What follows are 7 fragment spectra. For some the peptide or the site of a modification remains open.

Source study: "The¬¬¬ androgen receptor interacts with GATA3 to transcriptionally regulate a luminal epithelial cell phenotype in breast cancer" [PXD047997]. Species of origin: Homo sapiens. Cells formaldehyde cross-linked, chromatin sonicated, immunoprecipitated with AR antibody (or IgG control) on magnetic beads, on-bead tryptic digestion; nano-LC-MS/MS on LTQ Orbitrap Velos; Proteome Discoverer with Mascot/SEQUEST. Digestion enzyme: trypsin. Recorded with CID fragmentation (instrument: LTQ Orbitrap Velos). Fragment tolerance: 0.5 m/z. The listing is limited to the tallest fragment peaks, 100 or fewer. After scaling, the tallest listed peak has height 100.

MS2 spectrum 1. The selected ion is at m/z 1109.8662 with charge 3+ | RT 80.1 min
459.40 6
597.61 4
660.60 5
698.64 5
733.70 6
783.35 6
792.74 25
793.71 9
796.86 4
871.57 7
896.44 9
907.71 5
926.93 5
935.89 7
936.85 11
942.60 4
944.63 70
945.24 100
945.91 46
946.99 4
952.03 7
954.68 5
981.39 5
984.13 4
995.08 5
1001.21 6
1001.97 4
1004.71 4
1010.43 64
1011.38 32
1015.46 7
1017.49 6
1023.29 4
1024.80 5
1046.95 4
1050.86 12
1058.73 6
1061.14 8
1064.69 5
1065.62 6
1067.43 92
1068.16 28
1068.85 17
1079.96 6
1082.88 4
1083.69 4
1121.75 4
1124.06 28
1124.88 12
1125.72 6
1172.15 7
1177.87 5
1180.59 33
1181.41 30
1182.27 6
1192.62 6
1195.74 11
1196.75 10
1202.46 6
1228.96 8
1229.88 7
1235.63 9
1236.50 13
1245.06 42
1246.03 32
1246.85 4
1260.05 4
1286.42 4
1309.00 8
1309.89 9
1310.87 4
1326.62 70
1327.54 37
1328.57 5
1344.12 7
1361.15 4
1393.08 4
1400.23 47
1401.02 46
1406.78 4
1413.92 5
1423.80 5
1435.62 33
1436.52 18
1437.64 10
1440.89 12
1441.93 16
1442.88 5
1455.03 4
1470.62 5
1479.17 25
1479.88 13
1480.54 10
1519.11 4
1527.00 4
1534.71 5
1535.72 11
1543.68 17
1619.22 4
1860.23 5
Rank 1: DQQSAFYEILNMPNLNEEQRN(+0.98)GFIQSLK 0.85 or DQQSAFYEILNMPNLNEEQRNGFIQ(+0.98)SLK 0.05
Measured neutral mass: 3326.577 Da
Assigned peaks for the first candidate: y7 at 792.74; y7+i at 793.71; y15(2+) at 896.44; y16(2+) at 944.63; y17(2+) at 1010.43; y18(2+) at 1067.43; b18(2+) at 1068.85; y19(2+) or b19-18(2+) at 1124.06; y20(2+) at 1180.59; b10 at 1195.74; b10+i at 1196.75; y21-18(2+) at 1235.63; y21(2+) at 1245.06; y22(2+) at 1326.62; y24(2+) at 1435.62; b12 at 1440.89; y25(2+) at 1479.17; b26(2+) at 1534.71

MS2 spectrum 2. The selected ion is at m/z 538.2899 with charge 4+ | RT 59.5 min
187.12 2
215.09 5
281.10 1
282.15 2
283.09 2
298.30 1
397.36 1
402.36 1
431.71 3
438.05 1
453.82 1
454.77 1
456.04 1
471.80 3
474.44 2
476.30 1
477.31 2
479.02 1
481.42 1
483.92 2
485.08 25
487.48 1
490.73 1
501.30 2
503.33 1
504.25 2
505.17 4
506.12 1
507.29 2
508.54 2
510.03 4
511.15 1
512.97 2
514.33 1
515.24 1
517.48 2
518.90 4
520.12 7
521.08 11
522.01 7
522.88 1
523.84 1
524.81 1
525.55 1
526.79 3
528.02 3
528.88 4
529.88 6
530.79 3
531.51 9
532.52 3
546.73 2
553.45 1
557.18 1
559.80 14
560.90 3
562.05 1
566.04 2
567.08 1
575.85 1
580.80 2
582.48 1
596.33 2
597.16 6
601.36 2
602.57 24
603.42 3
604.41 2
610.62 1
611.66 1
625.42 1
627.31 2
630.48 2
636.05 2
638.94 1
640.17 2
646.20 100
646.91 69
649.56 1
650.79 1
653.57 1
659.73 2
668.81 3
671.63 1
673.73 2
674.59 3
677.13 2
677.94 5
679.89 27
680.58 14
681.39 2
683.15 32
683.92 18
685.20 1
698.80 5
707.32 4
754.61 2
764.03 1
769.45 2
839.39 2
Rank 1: LTMQNLNDRLASYLDKVR 0.90
Measured neutral mass: 2149.130 Da
Assigned peaks: b2 at 215.09; y4 at 517.48; y14(3+) at 559.80; y15(3+) or y10-17(2+) at 602.57; y16(3+) at 646.20

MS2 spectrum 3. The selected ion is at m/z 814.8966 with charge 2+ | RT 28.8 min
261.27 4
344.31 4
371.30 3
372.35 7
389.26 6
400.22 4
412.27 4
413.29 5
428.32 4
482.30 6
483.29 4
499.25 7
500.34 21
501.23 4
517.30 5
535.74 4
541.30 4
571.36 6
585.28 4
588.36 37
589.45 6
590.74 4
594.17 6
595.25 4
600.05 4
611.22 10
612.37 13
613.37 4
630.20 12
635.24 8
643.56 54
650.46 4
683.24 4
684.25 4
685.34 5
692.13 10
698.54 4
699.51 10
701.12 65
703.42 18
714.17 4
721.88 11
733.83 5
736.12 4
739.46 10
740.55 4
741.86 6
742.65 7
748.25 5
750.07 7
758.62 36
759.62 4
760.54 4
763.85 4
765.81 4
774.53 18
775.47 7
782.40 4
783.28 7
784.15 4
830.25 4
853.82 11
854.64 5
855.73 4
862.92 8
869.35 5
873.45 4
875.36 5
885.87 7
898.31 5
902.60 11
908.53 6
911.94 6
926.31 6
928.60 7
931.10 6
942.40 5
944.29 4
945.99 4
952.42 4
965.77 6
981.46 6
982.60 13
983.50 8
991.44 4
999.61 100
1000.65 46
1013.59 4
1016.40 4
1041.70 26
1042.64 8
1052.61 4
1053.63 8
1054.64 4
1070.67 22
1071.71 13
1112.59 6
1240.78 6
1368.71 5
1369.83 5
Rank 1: LN(+0.98)DSQAPKADAQQNK 0.90 or LNDSQ(+0.98)APKADAQQNK 0.10
Measured neutral mass: 1627.779 Da
Assigned peaks for the first candidate: y2 at 261.27; b3 at 344.31; y3-18 at 371.30; y3-17 at 372.35; y3 at 389.26; b4-18 at 413.29; y4-17 or y9(2+) at 500.34; y4 at 517.30; b5-18 at 541.30; y5-17 at 571.36; y5 at 588.36; y5+i at 589.45; b6-18 at 612.37; b6 at 630.20; y12(2+) at 643.56; y13-18(2+) at 692.13; a7 at 699.51; y13(2+) at 701.12; y6 at 703.42; y14(2+) at 758.62; y7 at 774.53; y7+i at 775.47; y8 at 902.60; b9-18 at 908.53; y9-17 at 982.60; y9-17+i at 983.50; y9 at 999.61; y9+i at 1000.65; a10 at 1013.59; b10 at 1041.70; b10+i at 1042.64; y10-18 at 1052.61; y10-17 at 1053.63; y10-17+i at 1054.64; y10 at 1070.67; y10+i at 1071.71; b11 at 1112.59; b12 at 1240.78; b13 at 1368.71; b13+i at 1369.83

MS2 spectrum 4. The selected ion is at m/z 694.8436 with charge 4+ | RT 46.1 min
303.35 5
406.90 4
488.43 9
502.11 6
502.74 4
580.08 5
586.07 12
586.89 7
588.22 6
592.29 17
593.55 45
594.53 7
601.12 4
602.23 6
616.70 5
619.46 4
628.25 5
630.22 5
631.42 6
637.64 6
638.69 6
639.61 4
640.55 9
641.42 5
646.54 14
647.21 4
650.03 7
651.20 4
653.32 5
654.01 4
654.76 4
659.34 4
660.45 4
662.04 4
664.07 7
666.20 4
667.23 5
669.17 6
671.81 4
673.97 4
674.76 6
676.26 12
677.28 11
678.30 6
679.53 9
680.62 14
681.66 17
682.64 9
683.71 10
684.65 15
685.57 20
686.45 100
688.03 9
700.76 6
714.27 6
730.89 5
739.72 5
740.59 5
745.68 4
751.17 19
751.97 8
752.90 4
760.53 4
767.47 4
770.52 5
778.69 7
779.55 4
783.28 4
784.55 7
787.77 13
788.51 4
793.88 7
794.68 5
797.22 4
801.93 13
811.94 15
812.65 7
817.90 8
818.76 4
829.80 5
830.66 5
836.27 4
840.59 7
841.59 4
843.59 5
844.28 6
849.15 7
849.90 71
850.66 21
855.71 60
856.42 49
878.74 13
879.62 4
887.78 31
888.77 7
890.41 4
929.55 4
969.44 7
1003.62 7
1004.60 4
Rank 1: VINAAHSFYN(+0.98)GTTTLPISDEDRTPR 0.85 or VIN(+0.98)AAHSFYNGTTTLPISDEDRTPR 0.05
Measured neutral mass: 2775.345 Da
Assigned peaks for the first candidate: y8(2+) at 488.43; y16(3+) at 592.29; y10(2+) at 593.55; y17(3+) at 646.54; b7-17 at 676.26; y13(2+) at 751.17; y23(3+) at 855.71; y16(2+) at 887.78; b9 at 1003.62; b9+i at 1004.60

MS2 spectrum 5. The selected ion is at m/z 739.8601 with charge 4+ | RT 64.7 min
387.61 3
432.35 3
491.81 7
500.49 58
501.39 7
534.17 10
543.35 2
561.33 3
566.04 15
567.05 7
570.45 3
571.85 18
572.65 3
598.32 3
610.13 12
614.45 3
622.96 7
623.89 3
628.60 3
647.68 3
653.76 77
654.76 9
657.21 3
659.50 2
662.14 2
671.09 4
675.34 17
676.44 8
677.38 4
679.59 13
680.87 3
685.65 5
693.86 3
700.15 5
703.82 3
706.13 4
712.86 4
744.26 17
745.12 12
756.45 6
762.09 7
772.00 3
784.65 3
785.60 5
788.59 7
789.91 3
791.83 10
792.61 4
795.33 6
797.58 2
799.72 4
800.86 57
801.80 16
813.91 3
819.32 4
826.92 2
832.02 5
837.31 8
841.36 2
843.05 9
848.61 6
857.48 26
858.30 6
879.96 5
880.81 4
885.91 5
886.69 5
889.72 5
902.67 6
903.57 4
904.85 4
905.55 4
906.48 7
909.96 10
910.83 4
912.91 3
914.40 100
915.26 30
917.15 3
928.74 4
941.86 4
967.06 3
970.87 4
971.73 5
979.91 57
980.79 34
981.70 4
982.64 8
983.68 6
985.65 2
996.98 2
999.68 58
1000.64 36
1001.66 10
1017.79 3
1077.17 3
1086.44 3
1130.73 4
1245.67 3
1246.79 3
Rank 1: GNEIRTSKEVEPFN(+0.98)NIDIEISM(+15.99)FEK 0.50 or GN(+0.98)EIRTSKEVEPFNNIDIEISM(+15.99)FEK 0.25 or GNEIRTSKEVEPFNN(+0.98)IDIEISM(+15.99)FEK 0.15
Measured neutral mass: 2955.411 Da
Assigned peaks for the first candidate: y5 at 657.21; b13(2+) at 744.26; y14(2+) at 857.48

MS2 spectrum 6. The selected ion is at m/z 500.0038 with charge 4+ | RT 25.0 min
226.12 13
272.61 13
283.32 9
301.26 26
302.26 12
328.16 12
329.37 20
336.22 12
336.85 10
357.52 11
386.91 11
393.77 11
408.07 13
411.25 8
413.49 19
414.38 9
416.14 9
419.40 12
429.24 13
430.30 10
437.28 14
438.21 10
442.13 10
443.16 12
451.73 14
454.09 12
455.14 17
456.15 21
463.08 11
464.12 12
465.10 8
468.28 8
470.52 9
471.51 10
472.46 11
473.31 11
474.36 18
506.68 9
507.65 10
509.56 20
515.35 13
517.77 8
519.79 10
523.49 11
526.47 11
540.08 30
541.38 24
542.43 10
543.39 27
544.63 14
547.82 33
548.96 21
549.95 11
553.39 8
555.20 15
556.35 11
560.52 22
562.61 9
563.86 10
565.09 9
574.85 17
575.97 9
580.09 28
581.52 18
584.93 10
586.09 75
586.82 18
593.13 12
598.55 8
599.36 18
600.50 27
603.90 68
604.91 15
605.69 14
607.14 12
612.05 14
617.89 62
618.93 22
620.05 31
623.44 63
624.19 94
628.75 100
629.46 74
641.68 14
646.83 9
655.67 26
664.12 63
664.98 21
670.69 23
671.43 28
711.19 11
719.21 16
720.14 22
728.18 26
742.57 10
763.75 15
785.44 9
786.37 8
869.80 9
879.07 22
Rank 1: KLNDAQ(+0.98)APKEEDNNKPGK 0.35 or KLN(+0.98)DAQAPKEEDNNKPGK 0.35 or KLNDAQAPKEEDN(+0.98)NKPGK 0.10 or KLNDAQAPKEEDNN(+0.98)KPGK 0.05
Measured neutral mass: 1995.986 Da
Assigned peaks for the first candidate: y3 at 301.26; y4-18 at 411.25; y4 at 429.24; y5 at 543.39; y16(3+) at 586.09; b17(3+) at 617.89; y11(2+) at 628.75; y12(2+) at 664.12; b6 at 671.43; b7 at 742.57

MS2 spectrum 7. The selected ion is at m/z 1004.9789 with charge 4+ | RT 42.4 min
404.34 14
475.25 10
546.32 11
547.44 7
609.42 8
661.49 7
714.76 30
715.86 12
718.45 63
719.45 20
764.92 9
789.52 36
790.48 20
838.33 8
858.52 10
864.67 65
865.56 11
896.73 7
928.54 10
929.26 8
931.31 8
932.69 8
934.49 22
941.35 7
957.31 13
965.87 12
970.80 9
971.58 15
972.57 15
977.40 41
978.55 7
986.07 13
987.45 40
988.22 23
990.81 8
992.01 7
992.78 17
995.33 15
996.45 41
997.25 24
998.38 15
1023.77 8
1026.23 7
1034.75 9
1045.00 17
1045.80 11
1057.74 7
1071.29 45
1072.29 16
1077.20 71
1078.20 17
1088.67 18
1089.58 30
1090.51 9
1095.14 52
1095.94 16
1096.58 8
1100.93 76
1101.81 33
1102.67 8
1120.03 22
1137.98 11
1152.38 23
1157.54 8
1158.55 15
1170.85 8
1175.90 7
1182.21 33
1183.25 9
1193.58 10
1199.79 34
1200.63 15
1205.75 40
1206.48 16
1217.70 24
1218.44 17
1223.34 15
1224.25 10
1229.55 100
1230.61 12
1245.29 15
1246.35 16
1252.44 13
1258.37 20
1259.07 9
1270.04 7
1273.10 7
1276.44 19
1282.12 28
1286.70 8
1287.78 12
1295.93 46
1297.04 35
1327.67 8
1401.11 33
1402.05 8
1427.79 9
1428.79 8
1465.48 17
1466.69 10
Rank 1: FREIQQELSSGRN(+0.98)EGQLNGETNTPIEGNQAGDAAASAR 0.15 or FREIQQELSSGR(+0.98)NEGQLNGETNTPIEGNQAGDAAASAR 0.15 or FREIQQ(+0.98)ELSSGRNEGQLNGETNTPIEGNQAGDAAASAR 0.15 or FREIQ(+0.98)QELSSGRNEGQLNGETNTPIEGNQAGDAAASAR 0.15
Measured neutral mass: 4015.886 Da
Assigned peaks for the first candidate: y4 at 404.34; y5 at 475.25; y6 or b4 at 546.32; y7 at 661.49; y15(2+) at 714.76; y8 at 718.45; y8+i at 719.45; y9 at 789.52; y9+i at 790.48; b24(3+) at 896.73; y20(2+) at 965.87; b26(3+) at 977.40; b17(2+) at 987.45; b27(3+) at 996.45; b29(3+) at 1077.20; y12 at 1088.67; b30(3+) at 1100.93; b20(2+) at 1137.98; y13 at 1217.70; b22(2+) at 1245.29; b23(2+) at 1295.93; b25(2+) at 1401.11; y15 at 1427.79; y15+i at 1428.79; b26(2+) at 1465.48